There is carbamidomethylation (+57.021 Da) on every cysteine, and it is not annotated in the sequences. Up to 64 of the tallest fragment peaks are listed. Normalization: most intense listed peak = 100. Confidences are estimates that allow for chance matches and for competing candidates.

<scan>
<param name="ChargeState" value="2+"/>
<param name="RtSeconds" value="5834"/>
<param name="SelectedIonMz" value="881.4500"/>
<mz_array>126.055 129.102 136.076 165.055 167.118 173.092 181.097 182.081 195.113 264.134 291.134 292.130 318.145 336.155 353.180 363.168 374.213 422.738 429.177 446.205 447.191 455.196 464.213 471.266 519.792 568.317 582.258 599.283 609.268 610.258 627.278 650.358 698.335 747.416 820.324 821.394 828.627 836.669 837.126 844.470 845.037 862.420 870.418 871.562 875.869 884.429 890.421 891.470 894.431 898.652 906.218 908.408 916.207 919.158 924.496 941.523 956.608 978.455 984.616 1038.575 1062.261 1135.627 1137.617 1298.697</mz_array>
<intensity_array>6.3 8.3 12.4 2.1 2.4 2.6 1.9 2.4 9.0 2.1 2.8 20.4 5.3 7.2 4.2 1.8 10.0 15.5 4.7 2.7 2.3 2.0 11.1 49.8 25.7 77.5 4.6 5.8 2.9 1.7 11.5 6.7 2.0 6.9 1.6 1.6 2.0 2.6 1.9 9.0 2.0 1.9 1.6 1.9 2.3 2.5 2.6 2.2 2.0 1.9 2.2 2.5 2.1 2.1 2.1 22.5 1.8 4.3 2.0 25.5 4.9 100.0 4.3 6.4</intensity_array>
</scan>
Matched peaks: Imm-Y 136.076; int(PP-CO) 167.118; b(2) 173.092; int(PP) 195.113; int(YQ-CO) 264.134; int(YQ) 292.130; b(3)-H2O 318.145; b(3) 336.155; int(AYQ) 363.168; y(8)++ 422.738; b(4)-H2O 446.205; b(4)-NH3 447.191; int(YQY) 455.196; b(4) 464.213; y(9)++ 471.266; y(10)++ 519.792; y(11)++ 568.317; a(5) 599.283; b(5)-H2O 609.268; b(5)-NH3 610.258; b(5) 627.278; y(6) 650.358; y(7) 747.416; y(8) 844.470; y(9)-NH3 924.496; y(9) 941.523; y(10) 1038.575; y(11) 1135.627; y(12) 1298.697
Top candidate: TAYQYPPPPPPPPPSR (confidence 0.99)
Elemental formula: C84H120N20O22
Backbone bonds with an ion: 9 of 15
From protein: Probable ATP-dependent RNA helicase DDX17 (DDX17, Q92841)
Protein positions: 713-728
Order taken from the database: T1-A2, P11-R16

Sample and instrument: Origin (species): Homo sapiens. Fragmented using HCD.